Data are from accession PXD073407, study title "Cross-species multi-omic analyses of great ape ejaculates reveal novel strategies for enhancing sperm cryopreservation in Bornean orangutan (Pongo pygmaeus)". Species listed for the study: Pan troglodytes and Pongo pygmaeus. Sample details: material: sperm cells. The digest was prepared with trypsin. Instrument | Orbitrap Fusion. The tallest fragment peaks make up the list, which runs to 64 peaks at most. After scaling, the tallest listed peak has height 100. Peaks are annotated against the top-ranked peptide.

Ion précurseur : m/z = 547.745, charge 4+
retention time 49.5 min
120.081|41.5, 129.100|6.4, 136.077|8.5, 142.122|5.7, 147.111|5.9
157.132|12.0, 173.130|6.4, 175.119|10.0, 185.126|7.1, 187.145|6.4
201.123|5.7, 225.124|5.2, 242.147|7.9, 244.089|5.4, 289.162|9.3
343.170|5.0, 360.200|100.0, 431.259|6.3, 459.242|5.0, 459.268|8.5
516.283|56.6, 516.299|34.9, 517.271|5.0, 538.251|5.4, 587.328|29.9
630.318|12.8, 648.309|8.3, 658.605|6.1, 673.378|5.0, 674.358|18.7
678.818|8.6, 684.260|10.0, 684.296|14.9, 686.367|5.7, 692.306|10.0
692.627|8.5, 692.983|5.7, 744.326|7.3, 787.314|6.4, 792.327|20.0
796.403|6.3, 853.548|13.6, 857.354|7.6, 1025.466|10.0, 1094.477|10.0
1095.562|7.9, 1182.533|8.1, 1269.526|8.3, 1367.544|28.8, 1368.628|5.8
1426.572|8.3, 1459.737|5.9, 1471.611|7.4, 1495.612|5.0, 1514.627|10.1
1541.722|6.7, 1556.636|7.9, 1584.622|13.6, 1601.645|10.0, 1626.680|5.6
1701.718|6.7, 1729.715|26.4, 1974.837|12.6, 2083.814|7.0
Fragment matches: 175.119 is y1, 289.162 is y2, 360.200 is y3, 459.268 is y4, 516.283 is y5, 587.328 is y6, 674.358 is y7, 692.306 is y19^3, 343.170 is b6^2, 1367.544 is b12, 1514.627 is b13, 1601.645 is b14, 1729.715 is b16, 1584.622 is b14-NH3, 792.327 is b14-H2O^2, 187.145 is a2, 1701.718 is a16, 120.081 is imm(F)
Sequence: LTGFHETSNINDFSAGVANR with a calcium ion in place of two protons (+37.947 Da) (unlocalised)
Chance of being right: 90%
Observed mass: 2186.951 Da